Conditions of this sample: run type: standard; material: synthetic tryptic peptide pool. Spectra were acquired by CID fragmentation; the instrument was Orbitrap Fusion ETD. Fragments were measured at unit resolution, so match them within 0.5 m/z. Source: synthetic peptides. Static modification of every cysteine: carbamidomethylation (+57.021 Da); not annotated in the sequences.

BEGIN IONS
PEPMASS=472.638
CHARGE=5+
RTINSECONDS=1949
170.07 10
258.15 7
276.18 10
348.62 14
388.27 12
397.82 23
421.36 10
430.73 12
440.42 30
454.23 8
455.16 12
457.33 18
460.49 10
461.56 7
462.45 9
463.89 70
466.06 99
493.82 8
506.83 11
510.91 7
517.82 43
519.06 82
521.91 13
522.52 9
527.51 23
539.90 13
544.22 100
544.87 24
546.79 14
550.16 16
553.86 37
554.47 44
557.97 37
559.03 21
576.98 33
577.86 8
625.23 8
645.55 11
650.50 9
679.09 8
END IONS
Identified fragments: 258.15 -> y2-H2O, 276.18 -> y2, 388.27 -> y3-NH3, 521.91 -> b10-H2O²⁺, 527.51 -> y9²⁺, 544.22 -> b5, 576.98 -> y10²⁺, 625.23 -> y17³⁺, 650.50 -> y11²⁺, 679.09 -> y12²⁺
Potential peptides:
#1 WTAQGHANHGFVVEVAHLEEK (prob. 0.90)
Modified residues: none
Elemental formula: C106H155N31O31
Share of listed intensity explained: 24%
Backbone bonds with an ion: 7 of 20
Precursor neutral mass: 2358.154 Da
Stretches of unproven order: W1-Q4, H6-H9, V13-E19, E20-K21